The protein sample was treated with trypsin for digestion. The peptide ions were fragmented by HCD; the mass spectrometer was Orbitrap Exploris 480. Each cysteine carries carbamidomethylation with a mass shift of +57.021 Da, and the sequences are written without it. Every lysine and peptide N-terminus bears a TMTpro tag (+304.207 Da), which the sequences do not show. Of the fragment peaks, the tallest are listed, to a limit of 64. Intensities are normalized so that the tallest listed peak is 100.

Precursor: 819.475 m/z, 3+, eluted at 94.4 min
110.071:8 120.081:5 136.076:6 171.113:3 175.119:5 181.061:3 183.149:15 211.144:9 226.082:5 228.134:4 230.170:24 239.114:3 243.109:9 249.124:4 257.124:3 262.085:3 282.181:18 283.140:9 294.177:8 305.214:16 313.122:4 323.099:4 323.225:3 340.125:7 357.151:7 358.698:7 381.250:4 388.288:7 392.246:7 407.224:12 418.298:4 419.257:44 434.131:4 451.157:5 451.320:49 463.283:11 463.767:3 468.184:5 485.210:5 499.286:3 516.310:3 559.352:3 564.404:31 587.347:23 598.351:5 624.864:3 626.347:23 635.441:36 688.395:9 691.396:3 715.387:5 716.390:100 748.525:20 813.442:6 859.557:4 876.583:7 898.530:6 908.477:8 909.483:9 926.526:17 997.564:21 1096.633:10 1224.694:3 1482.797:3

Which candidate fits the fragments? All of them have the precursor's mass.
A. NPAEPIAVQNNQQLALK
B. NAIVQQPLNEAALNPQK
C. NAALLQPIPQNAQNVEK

A. Match counts for b and y ions: 14 for A, 3 for B and 2 for C.

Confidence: 99%
Annotated peaks: 171.113 int. AV; 183.149 int. PI-CO; 211.144 int. PI; 228.134 int. VQ; 243.109 int. QN; 257.124 int. QQ; 282.181 int. PIA; 305.214 cleaved tag; 357.151 int. QNN; 381.250 int. PIAV; 419.257 b1; 451.320 y1; 485.210 int. QNNQ; 499.286 b2-NH3; 516.310 b2; 559.352 a3; 564.404 y2; 587.347 b3; 635.441 y3; 688.395 a4; 716.390 b4; 748.525 y4; 813.442 b5; 859.557 y5-NH3; 876.583 y5; 898.530 a6; 926.526 b6; 997.564 b7; 1096.633 b8; 1224.694 b9